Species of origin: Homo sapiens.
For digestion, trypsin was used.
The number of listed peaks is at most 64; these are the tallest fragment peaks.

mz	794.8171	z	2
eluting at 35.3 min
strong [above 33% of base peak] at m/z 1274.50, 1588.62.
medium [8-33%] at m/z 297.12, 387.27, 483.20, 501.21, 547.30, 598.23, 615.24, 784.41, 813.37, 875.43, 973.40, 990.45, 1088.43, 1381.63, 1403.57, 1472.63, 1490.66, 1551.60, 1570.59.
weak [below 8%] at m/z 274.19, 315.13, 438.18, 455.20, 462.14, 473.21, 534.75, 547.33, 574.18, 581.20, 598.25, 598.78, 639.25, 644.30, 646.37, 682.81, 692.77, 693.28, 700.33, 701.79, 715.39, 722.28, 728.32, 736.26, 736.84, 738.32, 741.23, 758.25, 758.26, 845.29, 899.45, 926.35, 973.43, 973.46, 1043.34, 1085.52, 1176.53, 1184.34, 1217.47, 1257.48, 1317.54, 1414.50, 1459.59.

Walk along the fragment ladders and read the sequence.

For the precursor at m/z 794.8171 in charge state 2+, the neutral mass is 1587.620 Da.

Here is the y series, read from the C-terminus and starting from water plus a proton (19.018):
y2 274.19: +255.17 = a gap that may be R + V (this step gives no order)
y3 387.27: +113.08 = L/I
y4 547.30: +160.03 = C(+57.02)
y5 646.37: +99.07 = V
y6 813.37: +167.00 = S(+79.97)
y7 973.40: +160.03 = C(+57.02)
y8 1088.43: +115.03 = D
y9 1274.50: +186.07 = W
y11 1459.59: +185.09 = a gap that may be A + N, or G + Q (this step gives no order)
From the last y ion up to MH+: 129.04 = E

For the b series, read from the N-terminus and start from a proton (1.007):
b ion 315.13: +314.12 = a gap that may be Q + W (this step gives no order)
b ion 501.21: +186.08 = W

The steps fix E[185.09]WDC[+57.0215]S[+79.9663]VC[+57.0215]L[255.17], where a mass stands for residues that they leave open. I and L are not distinguished.

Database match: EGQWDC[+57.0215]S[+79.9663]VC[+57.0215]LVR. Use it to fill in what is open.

185.09 = GQ (calculated 185.080)
255.17 = VR (calculated 255.170)
Total: 1587.621 Da calculated, 1587.620 Da from the precursor.

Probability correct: 0.99
Ion assignments: 274.19 -> y2; 297.12 -> b3-H2O; 315.13 -> b3; 387.27 -> y3; 462.14 -> int(WDC[+57.0215]); 473.21 -> a4; 483.20 -> b4-H2O; 501.21 -> b4; 547.30 -> y4; 598.23 -> b5-H2O; 646.37 -> y5; 692.77 -> y10-H2O^2; 693.28 -> y10-NH3^2; 701.79 -> y10^2; 715.39 -> y6-H3PO4; 758.26 -> b6-H2O; 813.37 -> y6; 845.29 -> b7-H3PO4; 875.43 -> y7-H3PO4; 973.40 -> y7; 990.45 -> y8-H3PO4; 1088.43 -> y8; 1176.53 -> y9-H3PO4; 1184.34 -> b9-H2O; 1217.47 -> b10-H3PO4; 1257.48 -> y9-NH3; 1274.50 -> y9; 1414.50 -> b11; 1459.59 -> y11; 1588.62 -> precursor